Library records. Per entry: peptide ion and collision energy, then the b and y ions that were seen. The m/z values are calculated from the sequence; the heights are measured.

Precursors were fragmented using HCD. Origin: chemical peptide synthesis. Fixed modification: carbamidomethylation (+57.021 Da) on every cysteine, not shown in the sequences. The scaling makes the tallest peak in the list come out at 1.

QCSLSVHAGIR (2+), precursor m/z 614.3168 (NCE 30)
- [175.12]=0.240 (y1)
- [277.16]=0.110 (y5++)
- [289.10]=0.250 (b2)
- [345.22]=0.270 (y3)
- [370.21]=0.170 (y7++)
- [376.13]=0.140 (b3)
- [416.26]=0.580 (y4)
- [426.76]=0.050 (y8++)
- [442.21]=0.110 (b8++)
- [470.27]=0.150 (y9++)
- [550.29]=0.210 (y10++)
- [553.32]=0.960 (y5)
- [652.39]=0.470 (y6)
- [739.42]=0.960 (y7)
- [852.51]=0.290 (y8)
- [939.54]=1.000 (y9)
- [1099.57]=0.140 (y10)

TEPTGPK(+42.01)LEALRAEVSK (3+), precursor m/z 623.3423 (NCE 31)
- [147.11]=0.062 (y1)
- [231.10]=0.219 (b2)
- [234.14]=0.094 (y2)
- [333.21]=0.042 (y3)
- [437.26]=0.021 (y8++)
- [501.78]=0.021 (y9++)
- [533.29]=0.021 (y5)
- [558.32]=0.042 (y10++)
- [643.38]=0.031 (y11++)
- [689.39]=0.042 (y6)
- [691.90]=0.323 (y12++)
- [720.41]=0.865 (y13++)
- [770.94]=0.490 (y14++)
- [802.48]=0.021 (y7)
- [819.46]=1.000 (y15++)
- [873.52]=0.052 (y8)
- [1002.56]=0.104 (y9)
- [1115.64]=0.094 (y10)
- [1382.80]=0.021 (y12)
- [1439.82]=0.021 (y13)

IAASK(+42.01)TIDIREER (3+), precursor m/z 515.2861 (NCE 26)
- [175.12]=0.010 (y1)
- [185.13]=0.140 (b2)
- [256.17]=0.020 (b3)
- [304.16]=0.030 (y2)
- [351.70]=0.140 (y5++)
- [465.75]=0.010 (y7++)
- [516.28]=0.060 (y8++)
- [601.33]=0.070 (y9++)
- [644.85]=0.260 (y10++)
- [680.36]=1.000 (y11++)
- [702.39]=0.030 (y5)
- [715.88]=0.650 (y12++)

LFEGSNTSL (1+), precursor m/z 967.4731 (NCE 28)
- [132.10]=0.020 (y1)
- [219.13]=0.150 (y2)
- [261.16]=0.990 (b2)
- [320.18]=0.270 (y3)
- [390.20]=0.420 (b3)
- [434.22]=0.280 (y4)
- [447.22]=0.200 (b4)
- [521.26]=0.150 (y5)
- [534.26]=0.400 (b5)
- [578.28]=0.310 (y6)
- [648.30]=0.670 (b6)
- [707.32]=0.750 (y7)
- [749.35]=1.000 (b7)
- [836.38]=0.370 (b8)
- [854.39]=0.220 (y8)

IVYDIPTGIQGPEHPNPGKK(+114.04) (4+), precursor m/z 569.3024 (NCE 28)
- [213.16]=0.320 (b2)
- [261.16]=0.150 (y1)
- [373.20]=0.010 (y9+++)
- [376.22]=0.020 (b3)
- [377.71]=0.080 (y6++)
- [389.25]=0.020 (y2)
- [434.89]=0.060 (y11+++)
- [446.24]=0.060 (y7++)
- [472.58]=0.020 (y12+++)
- [491.25]=0.250 (b4)
- [525.27]=0.010 (y14+++)
- [543.32]=0.210 (y4)
- [557.63]=0.400 (y15+++)
- [559.29]=0.220 (y9++)
- [587.80]=1.000 (y10++)
- [595.32]=0.060 (y16+++)
- [604.33]=0.220 (b5)
- [651.83]=0.390 (y11++)
- [657.37]=0.030 (y5)
- [708.37]=0.080 (y12++)
- [736.88]=0.230 (y13++)
- [754.42]=0.230 (y6)
- [787.41]=0.110 (y14++)
- [802.43]=0.020 (b7)
- [835.93]=0.320 (y15++)
- [859.46]=0.190 (b8)
- [891.48]=0.020 (y7)
- [892.48]=0.030 (y16++)
- [949.99]=0.010 (y17++)
- [972.54]=0.030 (b9)
- [1117.57]=0.010 (y9)
- [1174.60]=0.020 (y10)

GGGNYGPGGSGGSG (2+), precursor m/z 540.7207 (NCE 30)
- [115.05]=0.040 (b2)
- [163.07]=0.380 (y2)
- [172.07]=0.150 (b3)
- [220.09]=0.060 (y3)
- [277.11]=0.030 (y4)
- [286.11]=0.290 (b4)
- [364.15]=0.070 (y5)
- [449.18]=0.310 (b5)
- [478.19]=0.130 (y7)
- [506.20]=0.120 (b6)
- [575.24]=1.000 (y8)
- [632.26]=0.900 (y9)
- [795.33]=0.090 (y10)
- [918.37]=0.100 (b12)

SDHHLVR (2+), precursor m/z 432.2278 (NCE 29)
- [175.12]=0.300 (y1)
- [203.07]=0.030 (b2)
- [262.67]=0.220 (y4++)
- [274.19]=0.140 (y2)
- [331.20]=0.860 (y5++)
- [340.13]=0.210 (b3)
- [387.27]=0.450 (y3)
- [388.71]=0.080 (y6++)
- [477.18]=0.080 (b4)
- [524.33]=1.000 (y4)
- [590.27]=0.060 (b5)
- [661.39]=0.110 (y5)
- [689.34]=0.040 (b6)

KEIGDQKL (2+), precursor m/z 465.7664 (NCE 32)
- [132.10]=0.714 (y1)
- [258.14]=0.357 (b2)
- [260.20]=0.536 (y2)
- [371.23]=0.964 (b3)
- [388.26]=0.321 (y3)
- [400.22]=0.107 (b7++)
- [428.25]=0.071 (b4)
- [503.28]=0.107 (y4)
- [543.28]=1.000 (b5)
- [560.30]=0.643 (y5)
- [671.34]=0.714 (b6)
- [673.39]=0.750 (y6)
- [799.43]=0.393 (b7)
- [802.43]=0.571 (y7)

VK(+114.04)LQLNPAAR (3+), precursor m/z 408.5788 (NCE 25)
- [175.12]=0.040 (y1)
- [207.63]=0.250 (y4++)
- [246.16]=0.040 (y2)
- [264.65]=0.020 (y5++)
- [292.18]=0.050 (b4++)
- [317.19]=0.090 (y3)
- [342.21]=0.050 (b2)
- [348.72]=0.020 (b5++)
- [405.75]=0.010 (b6++)
- [414.25]=1.000 (y4)
- [455.30]=0.040 (b3)
- [528.29]=0.140 (y5)
- [583.36]=0.300 (b4)
- [641.37]=0.030 (y6)
- [696.44]=0.150 (b5)
- [810.48]=0.020 (b6)